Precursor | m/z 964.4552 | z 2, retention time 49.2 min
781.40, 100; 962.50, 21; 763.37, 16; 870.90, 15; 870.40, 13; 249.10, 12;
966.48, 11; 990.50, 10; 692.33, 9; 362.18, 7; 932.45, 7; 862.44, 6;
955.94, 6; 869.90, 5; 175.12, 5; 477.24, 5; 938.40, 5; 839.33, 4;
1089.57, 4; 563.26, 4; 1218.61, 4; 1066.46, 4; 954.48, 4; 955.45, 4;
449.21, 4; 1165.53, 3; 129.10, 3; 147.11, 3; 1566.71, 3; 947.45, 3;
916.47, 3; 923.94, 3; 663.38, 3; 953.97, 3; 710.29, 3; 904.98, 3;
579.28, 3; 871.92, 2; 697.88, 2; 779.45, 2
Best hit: (-17.03)-QHLSNM(+15.99)EVQVASQSSQR - 99%
Modifications: cyclisation to pyroglutamate on the N-terminus and oxidation on M6
Chemical formula: C77H126N26O30S
Calculated mass: 1926.8854 Da
Backbone bonds with an ion: 12 of 16
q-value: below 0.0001
Protein: Nucleoprotein TPR (TPR, P12270)
Location: 906-922
Identified fragments: y1 (175.12), y4 (477.24), y6 (692.33), y7 (763.37), y8 (862.44), y9 (990.50), y10 (1089.57), y11 (1218.61), y14 (1566.71), b2 (249.10), b3 (362.18), b4 (449.21), b5 (563.26), b6 (710.29), b7 (839.33), b8 (938.40), b9 (1066.46), b10 (1165.53), precursor-64^2 (932.45), precursor-18^2 (955.45), precursor-17^2 (955.94)

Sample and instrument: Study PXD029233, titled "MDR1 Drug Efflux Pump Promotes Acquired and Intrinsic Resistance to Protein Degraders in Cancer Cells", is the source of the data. The material is from Homo sapiens. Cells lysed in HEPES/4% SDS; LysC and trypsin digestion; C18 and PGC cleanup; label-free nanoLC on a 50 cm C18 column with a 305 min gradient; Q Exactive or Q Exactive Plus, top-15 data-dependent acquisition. Recorded for this sample: strain: SUM159; material: cancer cells; resistance: MZ1-resistant; extract: total proteome. Digestion was done with trypsin. Spectra were acquired by HCD fragmentation.